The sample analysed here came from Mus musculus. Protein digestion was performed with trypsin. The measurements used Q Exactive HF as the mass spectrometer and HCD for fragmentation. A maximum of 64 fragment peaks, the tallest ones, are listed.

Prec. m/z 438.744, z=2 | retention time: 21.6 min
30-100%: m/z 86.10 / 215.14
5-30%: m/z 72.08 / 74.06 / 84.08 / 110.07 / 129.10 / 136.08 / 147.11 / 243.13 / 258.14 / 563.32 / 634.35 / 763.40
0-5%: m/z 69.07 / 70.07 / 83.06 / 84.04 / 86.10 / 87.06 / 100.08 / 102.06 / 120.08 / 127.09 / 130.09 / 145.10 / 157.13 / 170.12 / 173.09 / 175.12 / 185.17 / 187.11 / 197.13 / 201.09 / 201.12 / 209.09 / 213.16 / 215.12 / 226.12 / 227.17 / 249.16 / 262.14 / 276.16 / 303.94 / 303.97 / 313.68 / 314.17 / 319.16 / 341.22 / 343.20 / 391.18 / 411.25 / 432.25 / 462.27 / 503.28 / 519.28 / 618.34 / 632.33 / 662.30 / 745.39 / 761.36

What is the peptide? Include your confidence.
IEATSSLR (0.99)

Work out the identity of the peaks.
86.10 imm(L/I), 215.14 a2, 634.35 y6, 243.13 b2, 763.40 y7, 74.06 imm(T), 563.32 y5, 175.12 y1, 462.27 y4, 145.10 int. AT-CO, 102.06 imm(E), 314.17 b3, 84.04 imm(E-H2O), 201.12 int. SL, 173.09 int. AT, 201.09 int. EA, 745.39 y7-H2O
Probably co-isolated: IEEALGDK, charge 2, m/z 437.73; its peaks: 147.11 y1, 262.14 y2, 319.16 y3, 432.25 y4, 503.28 y5, 632.33 y6